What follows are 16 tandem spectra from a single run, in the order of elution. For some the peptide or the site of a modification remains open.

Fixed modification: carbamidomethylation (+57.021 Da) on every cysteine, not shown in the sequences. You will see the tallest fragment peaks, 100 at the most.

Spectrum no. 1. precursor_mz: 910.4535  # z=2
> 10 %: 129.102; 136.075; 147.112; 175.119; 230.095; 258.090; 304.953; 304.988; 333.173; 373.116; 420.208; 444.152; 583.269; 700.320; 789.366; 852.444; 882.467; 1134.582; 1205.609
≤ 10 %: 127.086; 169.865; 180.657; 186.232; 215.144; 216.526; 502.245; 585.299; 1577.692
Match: KLPCDAPGQGLVYSGEK isolated at M+1
Estimated confidence: confident
Formula: C79H127N21O26S; Bonds covered: 8 of 16; From protein: Nuclear receptor coactivator 3 (Ncoa3, O09000); Residues: 20-36; Order taken from the database: K1-L2, P3-D5, P7-Q9, G10-V12, G15-E16
Fragment annotation:
- 129.102: y1-H2O
- 1134.582: y11
- 444.152: internal-PCDA
- 373.116: internal-PCD
- 147.112: y1
- 789.366: y15(2+)
- 420.208: y4
- 333.173: y3
- 136.075: immonium Y
- 1205.609: y12
- 852.444: y8
- 583.269: y5

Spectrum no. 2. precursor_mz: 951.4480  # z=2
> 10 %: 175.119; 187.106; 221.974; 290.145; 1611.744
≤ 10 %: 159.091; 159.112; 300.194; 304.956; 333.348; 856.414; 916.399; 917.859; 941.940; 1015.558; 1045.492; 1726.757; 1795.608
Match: SVIWGCEGRPGTPVDDR isolated at M+1
Estimated confidence: probable
Formula: C80H125N25O27S; Bonds covered: 5 of 16; From protein: Predicted gene 4779 (Gm4779, A0A1B0GR91); Residues: 68-84; Order taken from the database: S1-V2, W4-R9, P10-D15
Fragment annotation:
- 290.145: y2
- 175.119: y1
- 1611.744: b15
- 187.106: b2
- 1726.757: b16
- 856.414: y8
- 159.091: immonium W
- 941.940: parent-H2O(2+)
- 1045.492: b9
- 159.112: a2
- 300.194: b3

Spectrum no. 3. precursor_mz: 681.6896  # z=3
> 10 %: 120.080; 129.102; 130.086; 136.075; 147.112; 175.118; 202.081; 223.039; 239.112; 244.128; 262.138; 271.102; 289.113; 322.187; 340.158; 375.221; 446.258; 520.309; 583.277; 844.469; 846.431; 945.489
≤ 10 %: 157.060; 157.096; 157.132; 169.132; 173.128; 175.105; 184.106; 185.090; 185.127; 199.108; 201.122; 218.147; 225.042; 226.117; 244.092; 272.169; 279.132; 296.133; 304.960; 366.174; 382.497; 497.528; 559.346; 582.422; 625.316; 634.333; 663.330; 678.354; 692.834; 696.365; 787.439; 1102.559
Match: TTHTAALMQDKGEVIALDK isolated at M+1
Estimated confidence: confident
Formula: C87H148N24O30S; Bonds covered: 11 of 18; From protein: tRNA (cytosine(72)-C(5))-methyltransferase NSUN6 (Nsun6, Q7TS68); Residues: 249-267; Order taken from the database: T1-H3, T4-A6, M8-K11
Fragment annotation:
- 129.102: y1-H2O
- 147.112: y1
- 130.086: y1-NH3
- 262.138: y2
- 244.128: y2-H2O
- 446.258: y4
- 844.469: y8
- 239.112: internal-TH
- 583.277: b6
- 340.158: b3
- 375.221: y3
- 157.132: internal-AL-CO
- 559.346: y5
- 175.105: a2
- 185.127: internal-AL
- 678.354: b7-H2O
- 185.090: b2-H2O
- 787.439: y7
- 696.365: b7
- 692.834: b13(2+)
- 244.092: internal-QD

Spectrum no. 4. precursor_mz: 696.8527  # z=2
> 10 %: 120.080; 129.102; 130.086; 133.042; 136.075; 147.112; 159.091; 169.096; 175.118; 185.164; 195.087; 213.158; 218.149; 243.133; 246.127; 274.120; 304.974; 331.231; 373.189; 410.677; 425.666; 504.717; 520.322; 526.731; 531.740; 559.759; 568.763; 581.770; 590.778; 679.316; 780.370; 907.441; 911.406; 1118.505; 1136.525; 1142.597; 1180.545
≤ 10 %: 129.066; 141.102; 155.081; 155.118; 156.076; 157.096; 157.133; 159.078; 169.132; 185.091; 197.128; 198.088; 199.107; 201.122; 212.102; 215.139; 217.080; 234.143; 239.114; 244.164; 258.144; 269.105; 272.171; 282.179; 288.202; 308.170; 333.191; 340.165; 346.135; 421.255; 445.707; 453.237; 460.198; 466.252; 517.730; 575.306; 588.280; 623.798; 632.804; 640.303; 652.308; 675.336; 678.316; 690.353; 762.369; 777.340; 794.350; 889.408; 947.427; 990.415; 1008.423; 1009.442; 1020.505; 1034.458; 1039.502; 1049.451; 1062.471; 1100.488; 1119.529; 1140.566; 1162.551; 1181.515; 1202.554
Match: VLCIIQDTTN[Deamidated]SK
Estimated confidence: likely
Other possibilities: VLCIIQ[Deamidated]DTTNSK (unlikely)
The fragments leave the site open.
From protein: Ubiquitin carboxyl-terminal hydrolase 47 (Usp47, Q8BY87); Residues: 43-54
Fragment annotation, assuming the first:
- 185.164: a2
- 590.778: y10(2+)
- 129.102: y1-H2O
- 147.112: y1
- 1180.545: y10
- 581.770: y10-H2O(2+)
- 130.086: y1-NH3
- 213.158: b2
- 907.441: y8
- 133.042: immonium C(cam)
- 373.189: b3
- 1162.551: y10-H2O
- 445.707: y8-NH3(2+)
- 1020.505: y9
- 234.143: y2
- 794.350: y7

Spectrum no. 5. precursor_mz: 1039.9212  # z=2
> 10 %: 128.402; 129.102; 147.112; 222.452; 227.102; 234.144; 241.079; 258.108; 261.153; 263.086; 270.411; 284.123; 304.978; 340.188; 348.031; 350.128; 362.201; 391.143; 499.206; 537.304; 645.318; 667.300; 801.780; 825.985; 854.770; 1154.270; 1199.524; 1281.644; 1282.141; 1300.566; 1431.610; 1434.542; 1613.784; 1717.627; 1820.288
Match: MMQEQMTGAAMAMPADTNK + a sodium ion in place of a proton (+21.982 Da) (site open)
Estimated confidence: probable
From protein: ER membrane protein complex subunit 3 (Emc3, Q99KI3); Residues: 198-216
Fragment annotation:
- 129.102: y1-H2O
- 1300.566: y13
- 362.201: y3
- 1199.524: y12
- 1717.627: b16
- 391.143: b3
- 667.300: y6
- 147.112: y1
- 1431.610: y14
- 499.206: y4
- 261.153: y2
- 263.086: b2

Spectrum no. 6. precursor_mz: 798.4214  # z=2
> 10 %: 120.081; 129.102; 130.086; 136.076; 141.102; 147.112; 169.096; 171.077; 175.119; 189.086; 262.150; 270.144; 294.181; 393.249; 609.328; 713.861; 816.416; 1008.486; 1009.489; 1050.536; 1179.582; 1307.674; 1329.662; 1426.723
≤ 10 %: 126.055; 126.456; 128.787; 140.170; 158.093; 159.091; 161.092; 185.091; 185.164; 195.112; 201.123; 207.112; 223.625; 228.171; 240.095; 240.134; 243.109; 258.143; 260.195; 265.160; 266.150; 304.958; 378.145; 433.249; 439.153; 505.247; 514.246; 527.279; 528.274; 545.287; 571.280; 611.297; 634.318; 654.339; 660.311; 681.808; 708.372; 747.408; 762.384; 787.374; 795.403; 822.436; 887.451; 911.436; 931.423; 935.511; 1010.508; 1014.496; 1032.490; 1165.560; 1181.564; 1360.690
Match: TSVKEDLNVSEVFK isolated at M+1
Estimated confidence: confident
Formula: C70H115N17O25; Bonds covered: 12 of 13; From protein: Ras-related protein Rab-23 (Rab23, P35288); Residues: 150-163; Order taken from the database: S10-E11
Fragment annotation:
- 129.102: y1-H2O
- 120.081: immonium F
- 294.181: y2
- 147.112: y1
- 1179.582: y10
- 189.086: b2
- 1050.536: y9
- 270.144: b3-H2O
- 130.086: y1-NH3
- 1307.674: y11
- 393.249: y3
- 609.328: y5
- 171.077: b2-H2O
- 654.339: y11(2+)
- 545.287: b5
- 822.436: y7
- 528.274: b5-NH3
- 527.279: b5-H2O
- 887.451: b8
- 161.092: a2
- 747.408: y13(2+)
- 935.511: y8
- 660.311: b6

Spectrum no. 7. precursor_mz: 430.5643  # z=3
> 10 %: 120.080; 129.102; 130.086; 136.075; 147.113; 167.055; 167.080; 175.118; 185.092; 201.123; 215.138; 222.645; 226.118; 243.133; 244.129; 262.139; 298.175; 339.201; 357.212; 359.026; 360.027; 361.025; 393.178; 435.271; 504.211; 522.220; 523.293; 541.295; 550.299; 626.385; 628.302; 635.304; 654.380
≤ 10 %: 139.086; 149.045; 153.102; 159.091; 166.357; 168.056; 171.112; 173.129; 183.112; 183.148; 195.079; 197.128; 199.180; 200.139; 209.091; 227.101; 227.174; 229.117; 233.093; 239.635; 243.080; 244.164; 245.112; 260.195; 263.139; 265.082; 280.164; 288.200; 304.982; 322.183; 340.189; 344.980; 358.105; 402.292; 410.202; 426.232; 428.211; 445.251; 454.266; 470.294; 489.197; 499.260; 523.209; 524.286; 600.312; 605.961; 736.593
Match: KDLPSLLEMDK isolated at M+1
Estimated confidence: confident
Formula: C56H97N13O19S; Bonds covered: 9 of 10; From protein: Coiled-coil domain-containing protein 174 (Ccdc174, Q3U155); Residues: 179-189; Order taken from the database: K1-D2
Fragment annotation:
- 129.102: y1-H2O
- 262.139: y2
- 147.113: y1
- 393.178: y3
- 357.212: b3
- 130.086: y1-NH3
- 522.220: y4
- 635.304: y5
- 504.211: y4-H2O
- 244.129: b2
- 167.080: internal-PS-H2O
- 541.295: b5
- 226.118: b2-H2O
- 243.133: internal-LE
- 215.138: internal-LE-CO
- 654.380: b6
- 201.123: internal-SL
- 185.092: internal-PS
- 626.385: a6
- 298.175: internal-LPS
- 339.201: b3-H2O
- 229.117: internal-DL
- 173.129: internal-SL-CO
- 280.164: internal-LPS-H2O
- 245.112: y2-NH3
- 183.112: internal-SL-H2O
- 227.101: b2-NH3
- 227.174: internal-LL
- 199.180: internal-LL-CO
- 489.197: internal-LEMD
- 454.266: b4
- 340.189: b3-NH3

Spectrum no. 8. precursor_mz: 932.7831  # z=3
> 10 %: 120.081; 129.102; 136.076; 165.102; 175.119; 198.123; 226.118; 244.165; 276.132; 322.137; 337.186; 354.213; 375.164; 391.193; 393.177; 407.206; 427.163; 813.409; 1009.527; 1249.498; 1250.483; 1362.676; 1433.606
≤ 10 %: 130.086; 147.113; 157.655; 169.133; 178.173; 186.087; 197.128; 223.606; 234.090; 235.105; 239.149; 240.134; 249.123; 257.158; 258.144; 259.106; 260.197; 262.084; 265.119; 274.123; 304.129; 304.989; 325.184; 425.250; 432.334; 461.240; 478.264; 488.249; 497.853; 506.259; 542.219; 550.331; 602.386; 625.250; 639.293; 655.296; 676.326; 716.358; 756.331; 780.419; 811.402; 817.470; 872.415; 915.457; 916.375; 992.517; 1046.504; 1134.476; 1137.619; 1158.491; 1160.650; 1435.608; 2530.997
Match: FQVEDHCFADLAPQKPVPPLDTDR isolated at M+1
Estimated confidence: confident
Formula: C124H187N33O39S; Bonds covered: 12 of 23; From protein: DNA polymerase delta subunit 2 (Pold2, O35654); Residues: 171-194; Order taken from the database: F1-Q2, V3-H6, F8-A9, L11-A12, P13-Q14, P16-V17, P19-D21, T22-D23
Fragment annotation:
- 1009.527: y9
- 226.118: internal-PQ
- 813.409: y7
- 354.213: internal-PQK
- 1433.606: b12
- 120.081: immonium F
- 175.119: y1
- 276.132: b2
- 407.206: y7(2+)
- 1249.498: b10
- 391.193: y3
- 198.123: internal-PQ-CO
- 625.250: b10(2+)
- 1137.619: y10
- 756.331: b6
- 197.128: internal-PV
- 639.293: internal-PPLDTD
- 1134.476: b9
- 550.331: internal-PQKPV
- 916.375: b7
- 716.358: y6
- 992.517: y9-NH3
- 169.133: internal-PV-CO
- 259.106: b2-NH3
- 425.250: internal-APQK
- 257.158: internal-QK

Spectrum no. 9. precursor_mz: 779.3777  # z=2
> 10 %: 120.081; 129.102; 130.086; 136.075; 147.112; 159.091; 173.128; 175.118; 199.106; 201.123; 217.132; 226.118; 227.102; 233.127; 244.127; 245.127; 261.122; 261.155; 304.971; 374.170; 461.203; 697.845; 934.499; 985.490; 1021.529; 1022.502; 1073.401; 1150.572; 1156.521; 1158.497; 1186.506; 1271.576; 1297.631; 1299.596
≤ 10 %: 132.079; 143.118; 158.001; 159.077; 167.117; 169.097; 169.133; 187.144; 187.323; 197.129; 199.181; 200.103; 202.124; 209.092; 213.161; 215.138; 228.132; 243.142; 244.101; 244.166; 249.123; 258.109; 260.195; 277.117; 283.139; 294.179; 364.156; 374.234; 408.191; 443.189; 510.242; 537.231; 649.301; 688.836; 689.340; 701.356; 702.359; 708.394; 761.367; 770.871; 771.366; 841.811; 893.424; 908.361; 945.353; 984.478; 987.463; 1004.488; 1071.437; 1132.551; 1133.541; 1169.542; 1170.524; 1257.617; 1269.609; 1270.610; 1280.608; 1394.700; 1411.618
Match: YPFESPEAQLLNK plus a sodium ion in place of a proton (+21.982 Da), site not determined
Estimated confidence: probable
From protein: Ribonucleoside-diphosphate reductase large subunit (Rrm1, P07742); Residues: 517-529
Fragment annotation:
- 136.075: immonium Y
- 129.102: y1-H2O
- 120.081: immonium F
- 1297.631: b11
- 1021.529: y9
- 233.127: a2
- 147.112: y1
- 261.155: y2
- 934.499: y8
- 217.132: internal-PF-CO
- 697.845: y12(2+)
- 1150.572: y10
- 130.086: y1-NH3
- 261.122: b2
- 245.127: internal-PF
- 374.170: internal-PFE
- 244.127: y2-NH3
- 461.203: internal-PFES
- 1004.488: y9-NH3
- 1280.608: y11-NH3
- 1270.610: a11+i
- 1133.541: y10-NH3
- 408.191: b3
- 1269.609: a11
- 537.231: b4
- 374.234: y3
- 1394.700: y12
- 277.117: internal-FE
- 689.340: y12-NH3(2+)
- 1132.551: y10-H2O
- 1071.437: b9
- 771.366: parent-NH3(2+)+i
- 770.871: parent-NH3(2+)
- 688.836: y12-H2O(2+)
- 228.132: internal-LN
- 249.123: internal-FE-CO
- 200.103: internal-AQ

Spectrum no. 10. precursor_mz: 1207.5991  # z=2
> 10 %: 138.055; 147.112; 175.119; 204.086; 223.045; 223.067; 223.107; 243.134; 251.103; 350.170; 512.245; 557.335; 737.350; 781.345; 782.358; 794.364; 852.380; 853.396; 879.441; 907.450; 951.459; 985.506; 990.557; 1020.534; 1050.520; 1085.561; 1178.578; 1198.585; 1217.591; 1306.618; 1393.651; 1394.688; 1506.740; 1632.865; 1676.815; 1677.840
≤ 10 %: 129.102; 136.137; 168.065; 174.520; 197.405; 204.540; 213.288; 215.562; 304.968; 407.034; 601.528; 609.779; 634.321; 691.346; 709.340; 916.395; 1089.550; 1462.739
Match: ELLEDHGLLSGAQVVAPGDSYSR isolated at M+1
Estimated confidence: confident
Formula: C104H165N29O37; Bonds covered: 13 of 22; From protein: Probable ATP-dependent RNA helicase DHX34 (Dhx34, Q9DBV3); Residues: 691-713; Order taken from the database: E1-L2, L3-H6, G11-A12, P17-D19, S20-S22
Fragment annotation:
- 781.345: y7
- 512.245: y4
- 852.380: y8
- 1393.651: y14
- 907.450: b8
- 251.103: internal-SY
- 737.350: b6
- 1198.585: parent-NH3(2+)
- 1506.740: y15
- 794.364: b7
- 1020.534: b9
- 951.459: y9
- 175.119: y1
- 1306.618: y13
- 1632.865: b16
- 1050.520: y10
- 223.107: internal-SY-CO
- 243.134: b2
- 1178.578: y11
- 1089.550: b10-H2O
- 1462.739: b14

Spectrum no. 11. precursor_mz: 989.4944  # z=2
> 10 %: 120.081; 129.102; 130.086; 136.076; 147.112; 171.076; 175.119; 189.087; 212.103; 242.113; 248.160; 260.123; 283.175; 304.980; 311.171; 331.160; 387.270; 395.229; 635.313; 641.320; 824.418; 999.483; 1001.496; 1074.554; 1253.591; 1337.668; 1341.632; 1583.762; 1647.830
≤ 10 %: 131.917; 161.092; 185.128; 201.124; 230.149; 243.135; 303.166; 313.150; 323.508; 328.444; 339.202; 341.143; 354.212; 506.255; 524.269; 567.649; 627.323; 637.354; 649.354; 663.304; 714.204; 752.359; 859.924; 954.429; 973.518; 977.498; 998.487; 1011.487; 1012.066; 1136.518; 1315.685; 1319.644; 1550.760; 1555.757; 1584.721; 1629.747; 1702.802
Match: unidentified

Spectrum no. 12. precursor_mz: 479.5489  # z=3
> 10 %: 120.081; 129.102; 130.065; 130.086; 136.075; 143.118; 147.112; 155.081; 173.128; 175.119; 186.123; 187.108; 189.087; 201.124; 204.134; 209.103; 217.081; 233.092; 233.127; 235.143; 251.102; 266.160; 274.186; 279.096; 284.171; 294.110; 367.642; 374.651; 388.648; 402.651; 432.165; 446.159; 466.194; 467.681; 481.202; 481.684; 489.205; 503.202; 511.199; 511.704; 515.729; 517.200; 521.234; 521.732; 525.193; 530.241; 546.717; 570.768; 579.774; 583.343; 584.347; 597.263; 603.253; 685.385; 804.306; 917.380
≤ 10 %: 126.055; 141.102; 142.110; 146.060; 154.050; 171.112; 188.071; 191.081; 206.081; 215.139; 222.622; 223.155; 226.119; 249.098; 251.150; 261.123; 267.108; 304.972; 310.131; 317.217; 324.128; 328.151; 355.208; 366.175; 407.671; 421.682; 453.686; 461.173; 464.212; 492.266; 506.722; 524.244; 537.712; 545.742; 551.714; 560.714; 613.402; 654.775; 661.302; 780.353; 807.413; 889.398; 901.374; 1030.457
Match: DYVAQFEASALGK and a calcium ion in place of two protons (+37.947 Da), position not fixed by the fragments
Estimated confidence: probable
From protein: Apolipoprotein A-I (APOA1, P15497); Residues: 51-63
Fragment annotation:
- 251.102: a2
- 136.075: immonium Y
- 129.102: y1-H2O
- 130.086: y1-NH3
- 147.112: y1
- 204.134: y2
- 530.241: y10(2+)
- 120.081: immonium F
- 579.774: y11(2+)
- 186.123: y2-H2O
- 570.768: y11-H2O(2+)
- 521.732: y10-NH3(2+)
- 521.234: y10-H2O(2+)
- 187.108: y2-NH3
- 279.096: b2
- 317.217: y3
- 661.302: y12(2+)

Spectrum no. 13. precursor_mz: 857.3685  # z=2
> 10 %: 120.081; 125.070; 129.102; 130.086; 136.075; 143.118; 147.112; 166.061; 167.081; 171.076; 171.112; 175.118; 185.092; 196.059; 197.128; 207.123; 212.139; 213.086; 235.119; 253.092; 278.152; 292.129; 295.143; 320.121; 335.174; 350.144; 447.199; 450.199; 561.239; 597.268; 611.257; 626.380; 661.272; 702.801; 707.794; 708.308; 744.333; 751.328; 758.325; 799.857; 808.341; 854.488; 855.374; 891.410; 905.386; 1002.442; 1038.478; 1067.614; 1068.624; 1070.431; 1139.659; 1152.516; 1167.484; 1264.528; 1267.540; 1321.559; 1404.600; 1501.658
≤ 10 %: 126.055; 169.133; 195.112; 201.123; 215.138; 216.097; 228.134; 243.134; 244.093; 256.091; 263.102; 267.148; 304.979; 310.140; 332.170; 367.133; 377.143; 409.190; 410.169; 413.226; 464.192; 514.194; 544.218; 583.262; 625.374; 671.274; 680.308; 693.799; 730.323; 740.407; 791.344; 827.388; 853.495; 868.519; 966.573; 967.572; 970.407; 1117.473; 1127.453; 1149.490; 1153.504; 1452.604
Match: DPPHNN[Deamidated]FFFFDGMK
Estimated confidence: probable
Other possibilities: DPPHN[Deamidated]NFFFFDGMK (unlikely)
The fragments leave the site open.
Formula: C81H104N18O22S; Error: -4.0 ppm; Bonds covered: 13 of 13; From protein: SUMO-activating enzyme subunit 1 (Sae1, Q9R1T2); Residues: 326-339; Order taken from the database: none
Fragment annotation, assuming the first:
- 335.174: y3
- 147.112: y1
- 120.081: immonium F
- 185.092: a2
- 129.102: y1-H2O
- 799.857: y13(2+)
- 235.119: internal-PH
- 1267.540: y10
- 130.086: y1-NH3
- 213.086: b2
- 597.268: y5
- 702.801: y11(2+)
- 292.129: b3-H2O
- 1404.600: y11
- 450.199: y4
- 1501.658: y12
- 744.333: y6
- 708.308: internal-PPHNN[Deamidated]F
- 751.328: y12(2+)
- 278.152: y2
- 447.199: b4
- 891.410: y7
- 1264.528: b10
- 207.123: internal-PH-CO
- 320.121: internal-FDG
- 1038.478: y8
- 611.257: internal-PHNN[Deamidated]F
- 758.325: internal-PHNN[Deamidated]FF
- 295.143: internal-FF
- 561.239: b5
- 267.148: internal-FF-CO
- 310.140: b3
- 410.169: internal-N[Deamidated]FF
- 1117.473: b9
- 377.143: internal-NN[Deamidated]F
- 970.407: b8
- 332.170: internal-PPH
- 1153.504: y9
- 544.218: b5-NH3
- 195.112: internal-PP
- 367.133: internal-HNN[Deamidated]
- 263.102: internal-N[Deamidated]F
- 791.344: y13-NH3(2+)
- 693.799: y11-H2O(2+)

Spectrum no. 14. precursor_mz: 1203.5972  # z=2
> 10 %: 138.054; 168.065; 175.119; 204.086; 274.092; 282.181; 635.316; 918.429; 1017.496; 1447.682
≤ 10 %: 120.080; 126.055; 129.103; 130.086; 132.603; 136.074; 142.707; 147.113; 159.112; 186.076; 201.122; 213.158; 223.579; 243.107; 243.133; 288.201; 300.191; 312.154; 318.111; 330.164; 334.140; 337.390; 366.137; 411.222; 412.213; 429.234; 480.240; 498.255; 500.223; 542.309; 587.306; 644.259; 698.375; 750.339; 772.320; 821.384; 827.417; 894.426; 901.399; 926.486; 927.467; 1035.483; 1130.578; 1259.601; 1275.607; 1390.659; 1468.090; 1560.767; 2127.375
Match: LSVLESSELGMELVPADCSLQK isolated at M+1
Estimated confidence: probable
Formula: C102H173N25O37S2; Bonds covered: 13 of 21; From protein: Testis-expressed protein 19.2 (Tex19.2, Q9D5S1); Residues: 246-267; Order taken from the database: L1-S2, L4-E5, S6-E8, M11-E12, C18-Q21
Fragment annotation:
- 918.429: y8
- 1017.496: y9
- 1447.682: y13
- 282.181: b3-H2O
- 635.316: y5
- 300.191: b3
- 243.133: internal-LE
- 750.339: y6
- 1390.659: y12
- 901.399: y8-NH3
- 542.309: b5
- 147.113: y1
- 129.103: y1-H2O
- 1130.578: y10
- 429.234: internal-SVLE
- 330.164: internal-LES
- 312.154: internal-LES-H2O
- 1275.607: b12
- 1560.767: y14
- 201.122: b2
- 130.086: y1-NH3
- 821.384: y7
- 698.375: b7-H2O
- 318.111: internal-GME
- 827.417: b8-H2O
- 213.158: internal-VL

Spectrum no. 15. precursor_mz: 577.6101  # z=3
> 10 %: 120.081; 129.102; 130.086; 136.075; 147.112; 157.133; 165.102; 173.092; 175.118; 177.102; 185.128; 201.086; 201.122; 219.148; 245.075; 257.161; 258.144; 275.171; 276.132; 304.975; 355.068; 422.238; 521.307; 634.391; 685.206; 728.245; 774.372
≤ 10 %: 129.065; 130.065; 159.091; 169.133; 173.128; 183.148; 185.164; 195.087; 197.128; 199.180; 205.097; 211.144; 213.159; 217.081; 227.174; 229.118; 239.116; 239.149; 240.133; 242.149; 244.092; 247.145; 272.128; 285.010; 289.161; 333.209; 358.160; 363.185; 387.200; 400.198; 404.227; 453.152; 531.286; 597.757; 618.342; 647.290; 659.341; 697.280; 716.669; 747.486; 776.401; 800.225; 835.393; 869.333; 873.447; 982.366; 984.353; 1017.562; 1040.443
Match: ALDELMDGDIIVFQK and an aluminium ion in place of three protons (+23.958 Da), position not fixed by the fragments
Estimated confidence: probable
From protein: Ubiquitin carboxyl-terminal hydrolase 7 (Usp7, Q6A4J8); Residues: 757-771
Fragment annotation:
- 120.081: immonium F
- 157.133: a2
- 258.144: y2-NH3
- 422.238: y3
- 147.112: y1
- 521.307: y4
- 129.102: y1-H2O
- 130.086: y1-NH3
- 276.132: internal-FQ
- 257.161: y2-H2O
- 185.128: b2
- 275.171: y2
- 634.391: y5
- 219.148: internal-VF-CO
- 201.122: internal-DI-CO
- 199.180: internal-II-CO
- 229.118: internal-DI
- 984.353: b9
- 869.333: b8
- 453.152: b4
- 213.159: internal-IV
- 185.164: internal-IV-CO
- 247.145: internal-VF
- 697.280: b6
- 227.174: internal-II
- 404.227: y3-H2O

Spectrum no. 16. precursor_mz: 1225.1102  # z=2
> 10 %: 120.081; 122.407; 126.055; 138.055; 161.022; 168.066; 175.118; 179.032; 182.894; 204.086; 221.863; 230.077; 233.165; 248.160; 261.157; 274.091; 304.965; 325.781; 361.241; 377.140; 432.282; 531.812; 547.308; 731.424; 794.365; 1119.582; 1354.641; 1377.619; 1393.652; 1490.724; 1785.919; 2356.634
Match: LFNDSSPVVLEESWDALN[Deamidated]AITK
Estimated confidence: probable
Formula: C110H169N25O38; Error: -0.1 ppm; Bonds covered: 9 of 21; From protein: Stalled ribosome sensor GCN1 (Gcn1, E9PVA8); Residues: 2200-2221; Order taken from the database: L1-F2, N3-S6, P7-V9, L10-E12, S13-D15, A16-L17, T21-K22
Fragment annotation:
- 547.308: y5
- 432.282: y4
- 120.081: immonium F
- 248.160: y2
- 233.165: a2
- 731.424: y7
- 361.241: y3
- 1785.919: y16
- 1490.724: y13
- 1119.582: y10
- 261.157: b2

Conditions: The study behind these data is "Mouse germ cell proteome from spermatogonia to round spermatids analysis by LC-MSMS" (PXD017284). The sample was taken from Mus musculus. The sample was digested using trypsin. MS/MS on Q Exactive HF, fragmentation by HCD.